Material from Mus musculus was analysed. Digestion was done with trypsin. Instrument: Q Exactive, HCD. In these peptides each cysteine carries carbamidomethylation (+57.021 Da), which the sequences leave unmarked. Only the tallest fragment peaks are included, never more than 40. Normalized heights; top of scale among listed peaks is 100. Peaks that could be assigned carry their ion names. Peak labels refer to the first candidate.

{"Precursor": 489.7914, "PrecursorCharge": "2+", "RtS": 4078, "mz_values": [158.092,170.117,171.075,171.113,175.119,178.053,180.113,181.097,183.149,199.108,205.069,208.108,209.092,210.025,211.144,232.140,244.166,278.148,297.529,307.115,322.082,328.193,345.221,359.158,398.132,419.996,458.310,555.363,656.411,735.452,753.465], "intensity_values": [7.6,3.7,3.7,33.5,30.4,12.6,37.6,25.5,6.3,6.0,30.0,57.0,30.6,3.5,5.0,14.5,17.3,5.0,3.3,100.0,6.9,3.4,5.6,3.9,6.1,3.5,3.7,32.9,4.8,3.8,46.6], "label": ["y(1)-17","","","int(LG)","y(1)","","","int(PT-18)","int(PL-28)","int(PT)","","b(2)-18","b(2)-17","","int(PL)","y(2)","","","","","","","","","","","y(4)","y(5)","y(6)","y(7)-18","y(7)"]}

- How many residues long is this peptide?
  Residues: 9.

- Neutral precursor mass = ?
  From (m/z − 1.00728) × 2 we get 977.568 Da.

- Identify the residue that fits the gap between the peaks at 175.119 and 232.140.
  Measured gap 57.021 versus residue mass 57.021: a match to glycine (G).

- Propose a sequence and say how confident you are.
  QPPTPLLGR
Estimated confidence: 0.99

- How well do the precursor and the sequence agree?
  Error +2.5 ppm vs. calculated m/z 489.7902.

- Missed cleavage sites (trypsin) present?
  There are none.

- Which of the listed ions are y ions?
  y1, y2, y4, y5, y6 and y7.

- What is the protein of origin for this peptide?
  Spectrin beta chain (Sptbn4, Q8VIE5), residues 2119 to 2127.